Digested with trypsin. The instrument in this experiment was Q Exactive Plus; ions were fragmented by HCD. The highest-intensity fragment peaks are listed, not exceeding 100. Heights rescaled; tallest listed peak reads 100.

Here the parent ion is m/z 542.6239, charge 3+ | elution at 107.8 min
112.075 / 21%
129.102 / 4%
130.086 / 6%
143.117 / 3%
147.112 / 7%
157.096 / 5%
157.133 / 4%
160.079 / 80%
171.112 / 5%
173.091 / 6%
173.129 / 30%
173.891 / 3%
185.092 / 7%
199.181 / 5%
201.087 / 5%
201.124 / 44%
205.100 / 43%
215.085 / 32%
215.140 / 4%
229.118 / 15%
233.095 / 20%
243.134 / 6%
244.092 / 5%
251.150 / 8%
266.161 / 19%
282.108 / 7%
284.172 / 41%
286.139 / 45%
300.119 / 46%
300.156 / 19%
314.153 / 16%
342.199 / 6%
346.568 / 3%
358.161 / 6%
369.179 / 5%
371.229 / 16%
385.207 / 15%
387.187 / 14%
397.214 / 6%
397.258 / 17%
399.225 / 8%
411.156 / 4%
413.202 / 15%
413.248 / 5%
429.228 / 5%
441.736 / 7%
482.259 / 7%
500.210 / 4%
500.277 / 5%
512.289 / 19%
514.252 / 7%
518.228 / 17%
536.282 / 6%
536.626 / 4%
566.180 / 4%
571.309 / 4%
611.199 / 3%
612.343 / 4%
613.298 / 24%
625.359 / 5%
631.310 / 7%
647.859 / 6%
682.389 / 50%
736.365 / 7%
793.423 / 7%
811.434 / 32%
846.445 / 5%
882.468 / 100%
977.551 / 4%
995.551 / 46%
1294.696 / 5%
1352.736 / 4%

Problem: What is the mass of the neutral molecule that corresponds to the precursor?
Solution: The value is 1624.850 Da, the product of (m/z − 1.00728) and 3.

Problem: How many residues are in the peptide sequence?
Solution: Number of residues: 15.

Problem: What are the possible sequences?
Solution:
* MTVADIIAEGLDIHK (confidence 0.99)

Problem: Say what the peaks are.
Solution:
129.102,y1-H2O
130.086,y1-NH3
143.117,internal VA-CO
147.112,y1
171.112,internal VA
173.091,internal AE-CO
173.129,internal TV-CO
201.087,internal AE
201.124,internal TV
205.100,a2
215.085,b2-H2O
229.118,internal DI
233.095,b2
251.150,internal IH
266.161,y2-H2O
284.172,y2
286.139,internal VAD
300.156,internal ADI
314.153,b3-H2O
387.187,internal TVAD
397.214,y7-H2O++
397.258,y3
399.225,internal VADI
441.736,y8++
500.210,b5-H2O
512.289,y4
518.228,b5
536.626,p-H2O+++
612.343,y11++
613.298,b6-H2O
625.359,y5
631.310,b6
647.859,y12++
682.389,y6
793.423,y7-H2O
811.434,y7
882.468,y8
977.551,y9-H2O
995.551,y9
1294.696,y12

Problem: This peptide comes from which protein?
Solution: Oligopeptide transport ATP-binding protein OppF (oppF, P24137, Bacillus subtilis), residues 104 to 118.

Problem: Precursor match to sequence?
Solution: Calculated m/z: 542.6238; error: +0.3 ppm.